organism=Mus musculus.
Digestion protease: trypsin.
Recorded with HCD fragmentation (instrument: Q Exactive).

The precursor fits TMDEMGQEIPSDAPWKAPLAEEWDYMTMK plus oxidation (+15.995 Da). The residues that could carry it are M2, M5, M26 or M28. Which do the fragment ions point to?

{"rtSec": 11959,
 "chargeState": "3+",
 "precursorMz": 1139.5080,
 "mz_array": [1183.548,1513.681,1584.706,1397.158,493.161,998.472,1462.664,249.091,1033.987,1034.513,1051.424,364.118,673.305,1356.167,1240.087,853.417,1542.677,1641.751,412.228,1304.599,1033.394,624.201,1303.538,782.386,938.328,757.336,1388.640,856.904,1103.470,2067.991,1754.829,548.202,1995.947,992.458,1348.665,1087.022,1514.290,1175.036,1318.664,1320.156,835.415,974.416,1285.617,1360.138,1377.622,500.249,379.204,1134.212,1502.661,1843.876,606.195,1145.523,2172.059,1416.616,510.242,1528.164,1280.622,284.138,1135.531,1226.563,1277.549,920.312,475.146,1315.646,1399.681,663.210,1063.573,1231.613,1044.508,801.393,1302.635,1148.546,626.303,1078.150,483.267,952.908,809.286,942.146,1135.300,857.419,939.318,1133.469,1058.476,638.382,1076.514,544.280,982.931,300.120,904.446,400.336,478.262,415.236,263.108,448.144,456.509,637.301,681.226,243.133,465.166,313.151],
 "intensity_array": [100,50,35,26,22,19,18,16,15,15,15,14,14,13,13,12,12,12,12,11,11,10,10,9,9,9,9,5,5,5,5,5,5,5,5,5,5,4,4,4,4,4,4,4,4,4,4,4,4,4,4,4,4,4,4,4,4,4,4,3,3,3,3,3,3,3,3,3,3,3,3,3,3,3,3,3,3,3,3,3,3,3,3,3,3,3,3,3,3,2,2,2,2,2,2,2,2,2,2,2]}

Compatible with b2 at 249.091, b4 at 493.161 and y25 2+ at 1462.664: M2. Not compatible: M5. Agreement with y20 2+ at 1183.548, y12 at 1513.681 and y13 at 1584.706 is found for M2 but not for M26. y20 2+ at 1183.548, y12 at 1513.681 and y13 at 1584.706 can be explained by M2 but not by M28. The modification resides on M2; written in full, TM(ox)DEMGQEIPSDAPWKAPLAEEWDYMTMK.

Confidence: 0.90
Fragment assignments:
* 379.204 = y3
* 510.242 = y4
* 673.305 = y5
* 974.416 = y7
* 1103.470 = y8
* 1303.538 = y10
* 1416.616 = y11
* 1513.681 = y12
* 757.336 = y12 2+
* 1584.706 = y13
* 856.904 = y14 2+
* 1995.947 = y16
* 998.472 = y16 2+
* 1033.987 = y17 2+
* 1183.548 = y20 2+
* 1240.087 = y21 2+
* 1304.599 = y22 2+
* 1397.158 = y24 2+
* 1462.664 = y25 2+
* 249.091 = b2
* 364.118 = b3
* 493.161 = b4
* 624.201 = b5
* 681.226 = b6
* 809.286 = b7
* 938.328 = b8
* 1051.424 = b9
* 1175.036 = y20-NH3 2+
* 1360.138 = y23-NH3 2+
* 1388.640 = y24-NH3 2+
* 300.120 = b3-CH4SO
* 475.146 = b4-H2O
* 606.195 = b5-H2O
* 663.210 = b6-H2O
* 920.312 = b8-H2O
* 1033.394 = b9-H2O
* 465.166 = a4
* 243.133 = int(EI)
* 284.138 = int(PW)